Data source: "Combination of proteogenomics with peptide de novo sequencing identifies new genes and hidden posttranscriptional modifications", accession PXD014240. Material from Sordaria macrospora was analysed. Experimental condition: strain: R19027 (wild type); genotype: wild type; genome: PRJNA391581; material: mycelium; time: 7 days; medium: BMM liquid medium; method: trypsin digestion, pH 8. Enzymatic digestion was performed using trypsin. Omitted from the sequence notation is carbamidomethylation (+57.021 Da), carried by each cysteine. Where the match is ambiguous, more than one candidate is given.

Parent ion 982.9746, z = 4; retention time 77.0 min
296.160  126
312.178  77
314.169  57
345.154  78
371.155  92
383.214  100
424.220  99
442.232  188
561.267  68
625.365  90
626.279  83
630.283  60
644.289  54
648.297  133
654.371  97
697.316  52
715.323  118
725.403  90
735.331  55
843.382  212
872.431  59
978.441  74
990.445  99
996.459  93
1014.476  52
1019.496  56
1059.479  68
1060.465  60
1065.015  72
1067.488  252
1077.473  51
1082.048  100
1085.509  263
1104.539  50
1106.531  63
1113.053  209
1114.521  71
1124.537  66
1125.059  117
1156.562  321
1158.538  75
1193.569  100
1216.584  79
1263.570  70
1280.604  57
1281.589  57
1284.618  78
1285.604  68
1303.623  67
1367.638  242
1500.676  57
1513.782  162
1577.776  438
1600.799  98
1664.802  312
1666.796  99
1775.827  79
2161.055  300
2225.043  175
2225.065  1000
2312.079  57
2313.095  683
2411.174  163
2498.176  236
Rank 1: EIAQPTGDTTAAQFSVSPSTFQSPISSSSFM(ox)ASALAHR
Certainty: near certain, 99%
Theoretical neutral mass: 3927.8585 Da
Mass error: +2.7 ppm
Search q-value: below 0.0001
Protein: 2-oxoglutarate reductase (SMACR_04507, A0A8S8ZX46)
Location: 6-43
Species: Sordaria macrospora
Neutral mass: 3927.869 Da
Peak assignments: y2 (312.178), y3 (383.214), y6 (654.371), y7 (725.403), y8 (872.431), y9 (1019.496), y10 (1106.531), y11 (1193.569), y12 (1280.604), y13 (1367.638), y15 (1577.776), y16 (1664.802), y21 (2225.065), y21++ (1113.053), y22 (2312.079), y23 (2411.174), y24 (2498.176), b3 (314.169), b4 (442.232), b10 (1014.476), b11 (1085.509), b12 (1156.562), b13 (1284.618), y12-NH3 (1263.570), y15-CH4SO (1513.782), y16-CH4SO (1600.799), y17-NH3 (1775.827), y21-CH4SO (2161.055), y21-NH3++ (1104.539), b3-H2O (296.160), b4-H2O (424.220), b10-H2O (996.459), b11-H2O (1067.488), b15-H2O (1500.676), int PTGD (371.155), int PSTFQ (561.267), int PSTFQS (648.297)